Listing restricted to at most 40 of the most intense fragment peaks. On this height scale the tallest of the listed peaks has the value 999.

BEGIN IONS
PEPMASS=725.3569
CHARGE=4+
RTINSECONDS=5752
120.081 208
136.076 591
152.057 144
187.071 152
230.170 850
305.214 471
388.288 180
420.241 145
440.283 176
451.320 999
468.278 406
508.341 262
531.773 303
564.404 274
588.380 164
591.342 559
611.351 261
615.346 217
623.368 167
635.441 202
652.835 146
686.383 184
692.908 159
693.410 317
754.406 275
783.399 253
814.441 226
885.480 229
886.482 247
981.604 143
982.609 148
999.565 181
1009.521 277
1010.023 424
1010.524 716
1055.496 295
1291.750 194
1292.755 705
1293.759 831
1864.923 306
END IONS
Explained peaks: 451.320: y_1 +K[TMTpro]; 508.341: y_2 +G; 623.368: y_3 +D; 783.399: y_4 +C[Carbamidomethyl]; 1010.524: y_6 +QV; 591.342: b_4; 754.406: b_5 +Y; 1055.496: b_8 +GED; 136.076: Imm-Y; 305.214: tag ion
Leading candidate: [TMTpro]-TGGAYGEDLGADYNLSQVC[Carbamidomethyl]DGK[TMTpro] - 90%
Modifications: a TMTpro tag on the N-terminus, carbamidomethylation on C19 and a TMTpro tag on K22
Chemical formula: C111[13C]14H194N28[15N]4O44S
Calculated mass: 2897.3998 Da
Error: -0.5 ppm
Share of listed intensity explained: 35%
Bond coverage: 8 of 21
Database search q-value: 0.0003
From protein: Fatty acid synthase (FASN, P49327)
Residues: 2450-2471
Species: Homo sapiens
Measured neutral mass: 2897.398 Da
Residues the ladder does not order: T1-A4, G6-D8, L9-S16, Q17-V18
Likely co-fragmented peptide: [TMTpro]-YFAQALK[TMTpro] (2+), giving 564.404: y_2; 615.346: b_2; 635.441: y_3; 686.383: b_3; 814.441: b_4; 885.480: b_5; 981.604: y_6

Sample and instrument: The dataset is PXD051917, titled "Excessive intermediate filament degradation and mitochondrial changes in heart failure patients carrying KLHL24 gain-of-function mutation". Species: Homo sapiens. The proteins were cleaved with trypsin. MS instrument: Orbitrap Exploris 480 | fragmentation: HCD.